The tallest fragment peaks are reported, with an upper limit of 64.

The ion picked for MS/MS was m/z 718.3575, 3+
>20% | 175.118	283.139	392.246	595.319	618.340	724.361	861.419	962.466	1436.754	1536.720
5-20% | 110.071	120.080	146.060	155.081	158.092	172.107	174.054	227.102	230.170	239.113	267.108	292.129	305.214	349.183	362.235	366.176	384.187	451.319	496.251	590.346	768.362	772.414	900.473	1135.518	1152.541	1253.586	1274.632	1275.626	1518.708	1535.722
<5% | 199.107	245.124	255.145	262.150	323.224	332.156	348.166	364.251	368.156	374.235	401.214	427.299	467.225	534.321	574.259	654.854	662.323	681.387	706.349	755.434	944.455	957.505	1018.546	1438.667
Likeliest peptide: [TMTpro]-SPEPGQTW[Trp->Kynurenin]THEVFSSR (fairly high, 90%)
Calculated mass: 2152.0510 Da; Error: -0.1 ppm; Bond coverage: 14 of 15; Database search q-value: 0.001; Protein match: AHNAK nucleoprotein (Ahnak, E9Q616); Protein positions: 94-109; Protein's organism: Mus musculus; Observed mass: 2152.051 Da; Residues the ladder does not order: P2-E3
Explained peaks: Imm-H (110.071); Imm-F (120.080); int. PG (155.081); y1-NH3 (158.092); y1 (175.118); int. PE-CO (199.107); int. PE (227.102); int. TH (239.113); y2-NH3 (245.124); y2 (262.150); int. HE (267.108); int. PGQ (283.139); int. TW[Trp->Kynurenin] (292.129); intact tag (305.214); y3-NH3 (332.156); int. HEV-H2O (348.166); y3 (349.183); a1 (364.251); int. HEV (366.176); int. THE (368.156); int. PGQT (384.187); b1 (392.246); int. THEV (467.225); y4 (496.251); int. PGQTW[Trp->Kynurenin] (574.259); a3 (590.346); y5 (595.319); b3 (618.340); y6-H2O (706.349); y6 (724.361); y13²⁺ (768.362); b5 (772.414); y7 (861.419); b6 (900.473); y8-H2O (944.455); y8 (962.466); y9-NH3 (1135.518); y9 (1152.541); y10 (1253.586); b9-H2O (1274.632); b9-NH3 (1275.626); y12 (1438.667); y13 (1535.722)

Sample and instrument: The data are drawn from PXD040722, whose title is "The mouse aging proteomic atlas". The biological source of the sample is Mus musculus. Experimental condition: strain: C57BL/6J; genotype: wild type; mixed in run: ages 6, 15, 24 and 30 months. Proteolysis: trypsin. Note that the instrument was Orbitrap Fusion Lumos.